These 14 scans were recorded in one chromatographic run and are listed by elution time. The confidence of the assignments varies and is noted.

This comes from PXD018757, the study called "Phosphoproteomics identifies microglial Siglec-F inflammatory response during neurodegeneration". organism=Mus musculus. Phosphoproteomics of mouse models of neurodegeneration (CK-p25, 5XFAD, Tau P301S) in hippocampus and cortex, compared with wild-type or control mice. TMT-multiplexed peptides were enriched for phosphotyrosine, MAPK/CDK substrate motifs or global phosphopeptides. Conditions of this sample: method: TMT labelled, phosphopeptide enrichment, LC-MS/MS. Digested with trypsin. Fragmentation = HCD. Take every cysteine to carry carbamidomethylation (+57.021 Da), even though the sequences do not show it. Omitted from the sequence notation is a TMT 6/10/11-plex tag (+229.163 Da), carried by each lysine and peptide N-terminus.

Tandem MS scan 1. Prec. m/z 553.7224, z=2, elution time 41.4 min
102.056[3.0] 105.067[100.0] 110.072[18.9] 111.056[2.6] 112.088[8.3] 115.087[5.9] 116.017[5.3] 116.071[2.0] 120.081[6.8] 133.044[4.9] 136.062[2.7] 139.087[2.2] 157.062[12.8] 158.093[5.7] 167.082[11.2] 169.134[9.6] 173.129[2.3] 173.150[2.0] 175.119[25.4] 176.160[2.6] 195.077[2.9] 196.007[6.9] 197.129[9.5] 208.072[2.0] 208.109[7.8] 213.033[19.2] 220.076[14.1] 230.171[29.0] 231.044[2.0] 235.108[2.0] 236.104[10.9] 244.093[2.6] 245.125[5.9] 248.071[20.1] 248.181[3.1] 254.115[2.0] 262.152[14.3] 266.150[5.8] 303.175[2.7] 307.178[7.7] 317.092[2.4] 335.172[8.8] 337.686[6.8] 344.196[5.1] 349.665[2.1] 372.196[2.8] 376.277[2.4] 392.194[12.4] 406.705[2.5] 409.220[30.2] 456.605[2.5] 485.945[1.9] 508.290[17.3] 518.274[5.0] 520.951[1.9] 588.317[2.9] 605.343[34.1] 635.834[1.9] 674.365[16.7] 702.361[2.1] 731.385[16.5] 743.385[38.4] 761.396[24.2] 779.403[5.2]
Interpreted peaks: nothing assigned
Candidates, best first: none found

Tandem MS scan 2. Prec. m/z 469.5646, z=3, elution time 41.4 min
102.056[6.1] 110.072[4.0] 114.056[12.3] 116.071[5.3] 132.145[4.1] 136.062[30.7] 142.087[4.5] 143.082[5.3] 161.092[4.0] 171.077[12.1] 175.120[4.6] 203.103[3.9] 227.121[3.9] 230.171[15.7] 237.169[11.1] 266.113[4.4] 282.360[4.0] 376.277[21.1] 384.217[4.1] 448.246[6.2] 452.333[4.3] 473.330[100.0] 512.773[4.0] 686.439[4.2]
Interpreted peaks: nothing assigned
Candidates, best first: no confident match

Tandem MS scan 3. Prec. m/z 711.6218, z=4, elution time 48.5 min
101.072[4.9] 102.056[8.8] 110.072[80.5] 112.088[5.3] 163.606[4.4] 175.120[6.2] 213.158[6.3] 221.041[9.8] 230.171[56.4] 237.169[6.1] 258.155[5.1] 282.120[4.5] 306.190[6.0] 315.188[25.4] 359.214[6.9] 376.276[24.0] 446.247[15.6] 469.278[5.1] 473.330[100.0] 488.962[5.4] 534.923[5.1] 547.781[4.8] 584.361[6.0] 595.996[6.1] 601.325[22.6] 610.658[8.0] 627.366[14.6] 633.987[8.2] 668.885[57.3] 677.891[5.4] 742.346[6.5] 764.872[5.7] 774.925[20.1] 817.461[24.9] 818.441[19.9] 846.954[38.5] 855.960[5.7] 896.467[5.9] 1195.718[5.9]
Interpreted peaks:
  376.276 y(1)
  473.330 y(2)
  237.169 y(2)²⁺
  817.461 y(5)
  359.214 b(1)
  446.247 b(2)
  896.467 b(7)
  627.366 b(8)²⁺
  584.361 y(3)-H2O
  668.885 b(9)-H3PO4²⁺
  774.925 b(11)-H3PO4²⁺
  818.441 b(12)-H3PO4²⁺
  846.954 b(13)-H3PO4²⁺
  282.120 int(SGH)
  101.072 imm. Q
  102.056 imm. E
  110.072 imm. H
  230.171 tag ion
Candidates, best first: {"ESPPAGQKT(ph)PDSGHVSQEPK": "90%", "ESPPAGQKTPDS(ph)GHVSQEPK": "5%"}
Formula: C111[13C]12H199N29[15N]3O42P; Theoretical neutral mass: 2842.4471 Da; Protein match: Rap1 GTPase-activating protein 1 (Rap1gap, A2ALS5); Stretches of unproven order: P3-Q7, T9-V15, S16-E18

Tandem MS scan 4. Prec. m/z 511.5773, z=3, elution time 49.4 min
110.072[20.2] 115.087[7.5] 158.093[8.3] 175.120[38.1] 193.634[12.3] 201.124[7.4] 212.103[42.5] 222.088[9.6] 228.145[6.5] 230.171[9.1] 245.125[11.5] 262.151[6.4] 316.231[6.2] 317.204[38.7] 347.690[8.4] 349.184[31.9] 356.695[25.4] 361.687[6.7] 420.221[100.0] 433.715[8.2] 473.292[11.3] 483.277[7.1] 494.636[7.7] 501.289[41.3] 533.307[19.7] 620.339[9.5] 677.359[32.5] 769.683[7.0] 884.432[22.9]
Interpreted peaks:
  175.120 y(1)
  262.151 y(2)
  349.184 y(3)
  420.221 y(4)
  533.307 y(5)
  620.339 y(6)
  677.359 y(7)
  317.204 b(1)
  501.289 b(3)
  158.093 y(1)-NH3
  245.125 y(2)-NH3
  483.277 b(3)-H2O
  473.292 a(3)
  201.124 int(SI)
  230.171 tag ion
Candidates, best first: {"SPSSS(ph)TGSIASSR": "40%", "SPSSST(ph)GSIASSR": "25%", "SPSS(ph)STGSIASSR": "25%", "SPS(ph)SSTGSIASSR": "5%"}
Protein match: Disintegrin and metalloproteinase domain-containing protein 22 (Adam22, Q9R1V6)

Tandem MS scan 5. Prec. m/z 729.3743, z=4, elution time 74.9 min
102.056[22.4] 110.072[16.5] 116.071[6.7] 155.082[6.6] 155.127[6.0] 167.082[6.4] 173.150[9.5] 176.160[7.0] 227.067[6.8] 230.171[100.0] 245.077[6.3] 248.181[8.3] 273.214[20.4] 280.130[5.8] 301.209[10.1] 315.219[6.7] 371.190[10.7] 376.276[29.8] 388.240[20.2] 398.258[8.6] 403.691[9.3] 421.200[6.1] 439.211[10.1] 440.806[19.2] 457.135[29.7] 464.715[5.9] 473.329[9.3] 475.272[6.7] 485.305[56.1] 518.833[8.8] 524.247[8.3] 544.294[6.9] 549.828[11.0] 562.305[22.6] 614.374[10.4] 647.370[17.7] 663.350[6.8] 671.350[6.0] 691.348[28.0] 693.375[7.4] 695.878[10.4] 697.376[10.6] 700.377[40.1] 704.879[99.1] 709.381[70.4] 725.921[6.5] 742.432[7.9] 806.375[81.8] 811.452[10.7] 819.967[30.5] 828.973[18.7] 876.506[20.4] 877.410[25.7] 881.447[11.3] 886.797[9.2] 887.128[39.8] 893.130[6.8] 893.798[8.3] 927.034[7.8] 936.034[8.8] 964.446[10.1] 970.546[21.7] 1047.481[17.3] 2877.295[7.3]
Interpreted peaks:
  376.276 y(1)
  440.806 y(3)²⁺
  301.209 b(1)
  388.240 b(2)
  475.272 b(3)
  562.305 b(4)
  691.348 b(5)
  806.375 b(6)
  877.410 b(7)
  964.446 b(8)
  518.833 y(5)-H3PO4²⁺
  725.921 y(8)-H3PO4²⁺
  819.967 y(10)-H3PO4²⁺
  876.506 y(11)-H3PO4²⁺
  927.034 y(12)-H3PO4²⁺
  970.546 y(13)-H3PO4²⁺
  544.294 b(4)-H2O
  1047.481 b(9)-H2O
  273.214 a(1)
  663.350 a(5)
  704.879 precursor-H3PO4⁴⁺
  227.067 int(ED-H2O)
  245.077 int(ED)
  102.056 imm. E
  230.171 tag ion
Candidates, best first: {"ASSSEDASTLTSEERSS(ph)FKK": "60%", "ASSSEDASTLTSEERS(ph)SFKK": "35%"}
Protein match: Leucine-zipper-like transcriptional regulator 1 (Lztr1, Q9CQ33)

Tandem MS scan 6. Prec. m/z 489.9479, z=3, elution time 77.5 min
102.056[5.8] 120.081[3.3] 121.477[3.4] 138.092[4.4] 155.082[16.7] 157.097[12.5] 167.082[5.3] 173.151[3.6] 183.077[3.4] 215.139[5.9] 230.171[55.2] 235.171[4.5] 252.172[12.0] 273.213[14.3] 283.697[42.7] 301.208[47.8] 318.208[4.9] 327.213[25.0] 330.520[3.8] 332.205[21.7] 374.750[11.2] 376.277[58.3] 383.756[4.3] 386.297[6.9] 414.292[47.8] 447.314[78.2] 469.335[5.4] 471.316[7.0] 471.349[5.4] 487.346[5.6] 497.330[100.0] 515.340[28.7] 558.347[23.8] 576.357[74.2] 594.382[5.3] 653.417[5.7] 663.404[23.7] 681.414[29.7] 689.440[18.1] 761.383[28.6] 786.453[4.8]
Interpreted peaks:
  376.277 y(1)
  447.314 y(2)
  576.357 y(3)
  689.440 y(4)
  301.208 b(1)
  414.292 b(2)
  558.347 y(3)-H2O
  497.330 b(3)-H3PO4
  594.382 b(4)-H3PO4
  681.414 b(5)-H3PO4
  761.383 b(5)-H2O
  273.213 a(1)
  386.297 a(2)
  102.056 imm. E
  230.171 tag ion
Candidates, best first: {"ALT(ph)PSIEAK": "80%", "ALTPS(ph)IEAK": "15%"}
Protein match: Ataxin-2 (Atxn2, O70305)

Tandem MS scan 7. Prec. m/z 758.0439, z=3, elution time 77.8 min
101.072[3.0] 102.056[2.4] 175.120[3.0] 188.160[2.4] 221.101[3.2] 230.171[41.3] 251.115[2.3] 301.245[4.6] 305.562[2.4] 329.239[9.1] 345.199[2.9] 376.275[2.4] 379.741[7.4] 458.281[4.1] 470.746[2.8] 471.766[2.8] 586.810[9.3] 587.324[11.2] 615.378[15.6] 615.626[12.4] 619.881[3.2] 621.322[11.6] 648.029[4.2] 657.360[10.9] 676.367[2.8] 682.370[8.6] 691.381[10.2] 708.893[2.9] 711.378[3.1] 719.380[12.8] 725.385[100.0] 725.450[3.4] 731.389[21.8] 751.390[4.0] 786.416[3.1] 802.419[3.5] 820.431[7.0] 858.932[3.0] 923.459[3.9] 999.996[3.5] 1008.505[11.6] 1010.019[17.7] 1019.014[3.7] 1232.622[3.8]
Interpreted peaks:
  691.381 y(4)
  820.431 y(5)
  329.239 b(1)
  458.281 b(2)
  587.324 b(3)
  786.416 b(5)
  471.766 b(6)²⁺
  586.810 b(8)²⁺
  802.419 y(5)-H2O
  1232.622 y(9)-H3PO4
  858.932 y(13)-H3PO4²⁺
  923.459 y(14)-H3PO4²⁺
  621.322 b(9)-H3PO4²⁺
  301.245 a(1)
  725.385 precursor-H3PO4³⁺
  101.072 imm. Q
  102.056 imm. E
  230.171 tag ion
Candidates, best first: {"VEEAQRTES(ph)IEKEGE": "95%"}
Formula: C86[13C]8H157N22[15N]2O38P; Theoretical neutral mass: 2271.1037 Da; Protein match: High mobility group nucleosome-binding domain-containing protein 3 (Hmgn3, Q9DCB1); Stretches of unproven order: A4-Q5, T7-E8, S9-I10, K12-E15

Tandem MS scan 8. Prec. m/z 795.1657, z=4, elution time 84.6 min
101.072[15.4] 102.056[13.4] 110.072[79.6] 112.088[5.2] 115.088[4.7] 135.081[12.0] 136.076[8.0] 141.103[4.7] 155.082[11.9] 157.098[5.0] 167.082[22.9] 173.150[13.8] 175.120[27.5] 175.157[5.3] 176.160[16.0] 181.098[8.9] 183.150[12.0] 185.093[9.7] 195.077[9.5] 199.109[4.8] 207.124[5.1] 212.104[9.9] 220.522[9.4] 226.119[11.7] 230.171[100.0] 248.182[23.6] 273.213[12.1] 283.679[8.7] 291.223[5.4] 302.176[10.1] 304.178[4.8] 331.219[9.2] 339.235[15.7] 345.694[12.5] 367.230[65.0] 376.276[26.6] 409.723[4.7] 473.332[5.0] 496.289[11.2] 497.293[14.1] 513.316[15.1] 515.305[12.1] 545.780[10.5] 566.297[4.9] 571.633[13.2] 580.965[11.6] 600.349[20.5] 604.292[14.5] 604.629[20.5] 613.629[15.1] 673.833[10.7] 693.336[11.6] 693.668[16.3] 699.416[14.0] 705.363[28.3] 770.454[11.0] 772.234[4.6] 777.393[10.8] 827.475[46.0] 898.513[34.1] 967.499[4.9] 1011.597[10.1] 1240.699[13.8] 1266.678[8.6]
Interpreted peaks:
  175.120 y(1)
  513.316 y(5)
  600.349 y(6)
  699.416 y(7)
  770.454 y(8)
  827.475 y(9)
  898.513 y(10)
  1011.597 y(11)
  1240.699 y(14)
  367.230 b(1)
  345.694 b(4)²⁺
  409.723 b(5)²⁺
  545.780 b(8)²⁺
  613.629 b(14)³⁺
  496.289 y(5)-NH3
  497.293 y(11)-H2O²⁺
  705.363 b(11)-H3PO4²⁺
  339.235 a(1)
  155.082 int(PG)
  157.098 int(GV)
  167.082 int(SP-H2O)
  185.093 int(SP)
  226.119 int(PGA)
  101.072 imm. Q
  102.056 imm. E
  110.072 imm. H
  112.088 imm. R-NH3
  230.171 tag ion
Candidates, best first: {"HPPEQTNGVHT(ph)PPHVASALAGAVSPGALR": "95%"}
Formula: C133[13C]4H219N41[15N]O43P; Theoretical neutral mass: 3176.6083 Da; Protein match: F-box only protein 42 (Fbxo42, Q6PDJ6); Stretches of unproven order: P2-E4, T6-G8, V9-H14, A16-A18, P25-L28

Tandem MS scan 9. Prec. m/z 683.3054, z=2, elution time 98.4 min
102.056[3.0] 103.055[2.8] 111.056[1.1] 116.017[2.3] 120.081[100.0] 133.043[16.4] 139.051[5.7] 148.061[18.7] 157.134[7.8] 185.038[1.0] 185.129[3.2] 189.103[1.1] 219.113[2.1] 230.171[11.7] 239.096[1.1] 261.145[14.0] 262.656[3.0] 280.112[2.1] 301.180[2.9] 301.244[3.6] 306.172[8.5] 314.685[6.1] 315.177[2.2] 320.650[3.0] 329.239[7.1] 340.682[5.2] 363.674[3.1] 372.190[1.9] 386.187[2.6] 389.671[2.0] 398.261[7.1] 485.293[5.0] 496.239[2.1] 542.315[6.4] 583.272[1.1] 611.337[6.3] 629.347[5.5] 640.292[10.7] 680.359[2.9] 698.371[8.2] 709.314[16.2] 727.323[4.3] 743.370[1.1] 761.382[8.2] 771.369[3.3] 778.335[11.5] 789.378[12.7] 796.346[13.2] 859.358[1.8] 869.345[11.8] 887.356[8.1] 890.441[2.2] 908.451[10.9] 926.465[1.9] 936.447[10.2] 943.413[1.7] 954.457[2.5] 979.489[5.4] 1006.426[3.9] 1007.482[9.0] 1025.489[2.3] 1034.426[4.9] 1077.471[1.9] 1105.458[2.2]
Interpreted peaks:
  148.061 y(1)
  261.145 y(2)
  329.239 b(1)
  496.239 b(2)
  583.272 b(3)
  640.292 b(4)
  727.323 b(5)
  887.356 b(6)
  1034.426 b(7)
  1105.458 b(8)
  398.261 b(2)-H3PO4
  485.293 b(3)-H3PO4
  542.315 b(4)-H3PO4
  629.347 b(5)-H3PO4
  709.314 b(5)-H2O
  789.378 b(6)-H3PO4
  869.345 b(6)-H2O
  936.447 b(7)-H3PO4
  1007.482 b(8)-H3PO4
  301.244 a(1)
  859.358 a(6)
  1006.426 a(7)
  1077.471 a(8)
  157.134 int(AL-CO)
  185.129 int(AL)
  219.113 int(FA)
  102.056 imm. E
  120.081 imm. F
  133.043 imm. C(cam)
  230.171 tag ion
Candidates, best first: {"VS(ph)SGSCFALE": "98%"}
Formula: C52[13C]4H90N12[15N]O22PS; Theoretical neutral mass: 1364.5886 Da; Protein match: Mitochondrial carrier homolog 1 (Mtch1, Q791T5); Stretches of unproven order: none

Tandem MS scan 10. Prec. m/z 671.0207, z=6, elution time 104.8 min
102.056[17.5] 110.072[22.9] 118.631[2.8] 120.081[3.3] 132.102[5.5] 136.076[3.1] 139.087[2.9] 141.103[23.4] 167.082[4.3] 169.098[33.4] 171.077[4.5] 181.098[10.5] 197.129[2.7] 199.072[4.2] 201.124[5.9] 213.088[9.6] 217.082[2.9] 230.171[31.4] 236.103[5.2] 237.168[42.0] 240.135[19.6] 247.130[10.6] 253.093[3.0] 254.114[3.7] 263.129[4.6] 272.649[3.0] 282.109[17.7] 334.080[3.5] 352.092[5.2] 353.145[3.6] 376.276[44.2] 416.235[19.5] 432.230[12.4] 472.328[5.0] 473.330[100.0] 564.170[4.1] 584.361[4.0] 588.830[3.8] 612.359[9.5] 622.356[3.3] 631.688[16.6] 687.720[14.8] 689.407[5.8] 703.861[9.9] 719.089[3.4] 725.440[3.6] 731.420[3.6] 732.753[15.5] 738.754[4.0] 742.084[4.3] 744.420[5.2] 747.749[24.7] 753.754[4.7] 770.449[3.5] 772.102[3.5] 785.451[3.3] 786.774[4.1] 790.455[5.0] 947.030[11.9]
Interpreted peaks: nothing assigned
Candidates, best first: not identified

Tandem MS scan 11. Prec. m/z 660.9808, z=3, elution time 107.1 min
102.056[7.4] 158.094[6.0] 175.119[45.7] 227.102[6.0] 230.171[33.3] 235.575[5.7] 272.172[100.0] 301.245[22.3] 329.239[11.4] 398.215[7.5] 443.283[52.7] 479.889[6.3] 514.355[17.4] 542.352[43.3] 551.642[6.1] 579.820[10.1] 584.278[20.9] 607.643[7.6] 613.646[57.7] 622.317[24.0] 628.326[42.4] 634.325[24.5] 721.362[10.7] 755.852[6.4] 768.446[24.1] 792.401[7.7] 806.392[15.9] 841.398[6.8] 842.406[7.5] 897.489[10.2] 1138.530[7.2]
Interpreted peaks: nothing assigned
Candidates, best first: no confident match

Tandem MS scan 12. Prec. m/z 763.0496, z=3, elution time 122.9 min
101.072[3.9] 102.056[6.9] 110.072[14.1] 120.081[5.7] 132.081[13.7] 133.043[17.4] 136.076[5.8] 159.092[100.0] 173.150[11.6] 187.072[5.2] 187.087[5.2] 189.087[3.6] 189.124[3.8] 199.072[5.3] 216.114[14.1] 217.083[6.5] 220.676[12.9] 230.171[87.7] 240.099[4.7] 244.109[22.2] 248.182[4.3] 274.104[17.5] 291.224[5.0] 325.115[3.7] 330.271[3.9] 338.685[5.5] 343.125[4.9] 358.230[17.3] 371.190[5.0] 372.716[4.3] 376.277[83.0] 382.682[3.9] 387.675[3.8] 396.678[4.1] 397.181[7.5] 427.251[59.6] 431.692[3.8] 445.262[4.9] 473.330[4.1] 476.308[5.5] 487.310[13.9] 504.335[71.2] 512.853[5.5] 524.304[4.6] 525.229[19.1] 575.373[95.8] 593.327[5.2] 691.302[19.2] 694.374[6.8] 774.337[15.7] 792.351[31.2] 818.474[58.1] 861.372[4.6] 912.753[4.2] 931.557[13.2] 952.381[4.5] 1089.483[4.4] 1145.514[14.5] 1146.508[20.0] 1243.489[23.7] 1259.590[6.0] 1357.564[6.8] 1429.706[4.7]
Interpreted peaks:
  376.277 y(1)
  504.335 y(2)
  575.373 y(3)
  818.474 y(5)
  931.557 y(6)
  358.230 b(1)
  525.229 b(2)
  1243.489 b(9)
  487.310 y(2)-NH3
  372.716 y(4)-NH3²⁺
  427.251 b(2)-H3PO4
  524.304 b(3)-H3PO4
  691.302 b(4)-H2O
  792.351 b(5)-H2O
  952.381 b(6)-H2O
  1145.514 b(9)-H3PO4
  187.072 int(EG)
  189.087 int(ST)
  199.072 int(SE-H2O)
  216.114 int(GW-CO)
  217.083 int(SE)
  244.109 int(GW)
  274.104 int(SEG)
  101.072 imm. Q
  102.056 imm. E
  133.043 imm. C(cam)
  159.092 imm. W
  230.171 tag ion
  1146.508 b(9)-H3PO4+i
Candidates, best first: {"QS(ph)PSTCSEGLLGWAQK": "98%"}
Formula: C90[13C]8H158N23[15N]2O33PS; Theoretical neutral mass: 2286.1121 Da; Protein match: 182 kDa tankyrase-1-binding protein (Tnks1bp1, P58871); Stretches of unproven order: P3-G9, G12-W13

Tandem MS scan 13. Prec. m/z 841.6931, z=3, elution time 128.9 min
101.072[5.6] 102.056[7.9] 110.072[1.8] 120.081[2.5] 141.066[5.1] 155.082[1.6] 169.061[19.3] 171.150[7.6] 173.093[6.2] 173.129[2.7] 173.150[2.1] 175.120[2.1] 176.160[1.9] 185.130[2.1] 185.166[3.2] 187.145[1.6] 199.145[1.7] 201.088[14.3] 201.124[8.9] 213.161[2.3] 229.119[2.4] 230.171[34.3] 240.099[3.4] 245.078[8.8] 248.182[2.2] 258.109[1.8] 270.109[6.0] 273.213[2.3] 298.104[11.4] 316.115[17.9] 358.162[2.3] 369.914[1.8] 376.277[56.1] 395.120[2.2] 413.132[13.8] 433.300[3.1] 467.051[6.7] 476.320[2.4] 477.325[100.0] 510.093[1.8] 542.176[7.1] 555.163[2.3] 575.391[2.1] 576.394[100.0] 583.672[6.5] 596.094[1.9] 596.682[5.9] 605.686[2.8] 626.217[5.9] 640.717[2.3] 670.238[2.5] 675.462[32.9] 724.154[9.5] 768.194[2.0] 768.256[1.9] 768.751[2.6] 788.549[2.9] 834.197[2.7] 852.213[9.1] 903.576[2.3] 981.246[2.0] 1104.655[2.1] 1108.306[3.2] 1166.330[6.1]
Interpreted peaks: nothing assigned
Candidates, best first: none found

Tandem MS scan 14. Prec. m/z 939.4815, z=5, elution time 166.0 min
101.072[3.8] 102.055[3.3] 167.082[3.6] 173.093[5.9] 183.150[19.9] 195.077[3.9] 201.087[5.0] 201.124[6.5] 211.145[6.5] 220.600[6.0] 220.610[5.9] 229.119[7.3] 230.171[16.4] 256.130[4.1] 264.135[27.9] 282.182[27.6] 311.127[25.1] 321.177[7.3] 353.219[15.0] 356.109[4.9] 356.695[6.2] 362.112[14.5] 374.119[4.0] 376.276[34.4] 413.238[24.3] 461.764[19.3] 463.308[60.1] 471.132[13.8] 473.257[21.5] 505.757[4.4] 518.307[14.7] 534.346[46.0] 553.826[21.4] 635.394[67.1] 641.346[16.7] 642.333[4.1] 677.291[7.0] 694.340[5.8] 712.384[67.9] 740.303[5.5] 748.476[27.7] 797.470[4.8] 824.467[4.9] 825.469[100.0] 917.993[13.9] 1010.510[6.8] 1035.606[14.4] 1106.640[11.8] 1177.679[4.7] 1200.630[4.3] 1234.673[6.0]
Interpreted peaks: nothing assigned
Candidates, best first: not identified